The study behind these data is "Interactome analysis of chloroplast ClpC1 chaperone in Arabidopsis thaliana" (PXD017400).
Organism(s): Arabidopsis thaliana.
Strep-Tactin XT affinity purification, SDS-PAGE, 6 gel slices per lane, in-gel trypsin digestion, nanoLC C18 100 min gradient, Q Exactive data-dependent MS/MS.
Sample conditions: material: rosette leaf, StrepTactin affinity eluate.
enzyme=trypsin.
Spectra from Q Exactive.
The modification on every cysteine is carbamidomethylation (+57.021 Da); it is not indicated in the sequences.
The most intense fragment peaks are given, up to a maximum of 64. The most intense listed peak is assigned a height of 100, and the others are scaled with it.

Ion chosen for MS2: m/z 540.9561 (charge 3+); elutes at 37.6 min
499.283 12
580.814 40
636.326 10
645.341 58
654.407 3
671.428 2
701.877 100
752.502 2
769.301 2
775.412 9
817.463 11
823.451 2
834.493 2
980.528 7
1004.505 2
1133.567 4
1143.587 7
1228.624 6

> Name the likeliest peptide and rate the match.
AFLEYYYLNLRR (confidence 0.99)

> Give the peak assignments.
[(701.877, "y10²⁺"), (645.341, "y9²⁺"), (580.814, "y8²⁺"), (499.283, "y7²⁺"), (817.463, "y6-NH3"), (636.326, "y9-H2O²⁺"), (775.412, "y11²⁺"), (980.528, "y7-NH3"), (1143.587, "y8-NH3"), (654.407, "y5-NH3"), (834.493, "y6"), (671.428, "y5")]

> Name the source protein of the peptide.
(thale cress) hypothetical protein (AT9943_LOCUS13433, A0A7G2ET83), residues 299 to 310 (shared; other genes: 5).